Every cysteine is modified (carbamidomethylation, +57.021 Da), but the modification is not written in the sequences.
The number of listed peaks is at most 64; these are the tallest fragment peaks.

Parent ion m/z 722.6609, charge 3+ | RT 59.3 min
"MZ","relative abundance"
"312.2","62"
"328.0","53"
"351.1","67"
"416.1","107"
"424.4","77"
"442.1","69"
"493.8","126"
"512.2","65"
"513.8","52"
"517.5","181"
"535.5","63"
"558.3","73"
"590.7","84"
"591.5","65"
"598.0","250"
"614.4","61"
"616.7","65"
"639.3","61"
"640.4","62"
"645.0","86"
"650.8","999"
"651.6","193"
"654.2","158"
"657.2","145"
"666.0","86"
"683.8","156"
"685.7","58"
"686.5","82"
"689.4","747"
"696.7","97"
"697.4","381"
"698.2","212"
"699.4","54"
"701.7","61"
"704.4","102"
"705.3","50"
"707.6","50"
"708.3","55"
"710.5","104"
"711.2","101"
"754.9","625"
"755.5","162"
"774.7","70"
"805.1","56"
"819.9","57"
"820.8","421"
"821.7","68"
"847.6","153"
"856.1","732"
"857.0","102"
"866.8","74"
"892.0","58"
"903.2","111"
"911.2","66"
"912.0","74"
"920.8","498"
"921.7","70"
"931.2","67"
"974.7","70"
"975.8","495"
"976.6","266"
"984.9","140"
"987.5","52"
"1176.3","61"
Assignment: TPQEAMDSLCGEQEKVMGR
Confidence: 99%
Modified residues: only the fixed ones; Chemical formula: C86H144N26O33S3; Error: +2.7 ppm; Backbone bonds with an ion: 10 of 18; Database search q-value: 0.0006; Measured neutral mass: 2164.961 Da
Assignments: 517.5 y9++, 558.3 b10-H2O++, 645.0 y11-H2O++, 654.2 y11++, 689.4 y18+++, 697.4 y12++, 754.9 y13++, 820.8 y14++, 847.6 y7, 856.1 y15++, 920.8 y16++, 976.6 y8

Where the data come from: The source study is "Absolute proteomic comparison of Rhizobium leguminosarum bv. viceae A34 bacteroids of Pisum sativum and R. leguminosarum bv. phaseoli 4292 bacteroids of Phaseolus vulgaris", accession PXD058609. Bacteroid proteomes of near isogenic Rhizobium leguminosarum strains were compared between pea nodules (bv. viciae A34) and common bean nodules (bv. phaseoli 4292). Absolute protein abundance was measured with a Hi3 spike-in standard, using three biological replicates each run three times. The protease here was trypsin. Fragmentation by CID; spectra measured on LTQ Orbitrap. Fragment masses are of low resolution, good to about 0.5 m/z.